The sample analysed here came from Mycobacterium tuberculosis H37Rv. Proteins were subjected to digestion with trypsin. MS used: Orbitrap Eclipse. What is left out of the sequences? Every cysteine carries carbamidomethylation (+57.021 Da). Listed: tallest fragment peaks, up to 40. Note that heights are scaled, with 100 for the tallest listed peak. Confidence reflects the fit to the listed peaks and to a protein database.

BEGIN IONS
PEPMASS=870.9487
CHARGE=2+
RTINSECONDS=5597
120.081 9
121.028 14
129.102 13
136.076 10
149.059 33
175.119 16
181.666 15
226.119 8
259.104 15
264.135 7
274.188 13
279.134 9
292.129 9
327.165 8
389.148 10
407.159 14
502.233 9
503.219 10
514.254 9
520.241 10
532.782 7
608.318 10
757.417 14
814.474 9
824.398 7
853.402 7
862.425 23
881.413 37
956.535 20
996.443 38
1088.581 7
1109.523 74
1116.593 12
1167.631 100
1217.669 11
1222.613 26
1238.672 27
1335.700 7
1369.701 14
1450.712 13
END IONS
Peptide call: SNGLMAPNPAAQMAVLR (probable, 90%)
Modifications: none
Monoisotopic mass: 1739.8811 Da
Matched intensity: 27%
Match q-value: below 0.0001
Residues the ladder does not order: S1-G3, P7-N8, P9-L16
Fragment ions:
175.119: y(1)
956.535: y(9)
1167.631: y(11)
1238.672: y(12)
1369.701: y(13)
259.104: b(3)
Further peaks fit a co-eluting peptide: QYDLILDGTDNFATR (2+, m/z 871.42): b(2) 292.129, b(3) 407.159, b(4) 520.241, y(5) 608.318, y(8) 881.413, y(9) 996.443, y(10) 1109.523, y(11) 1222.613, y(13) 1450.712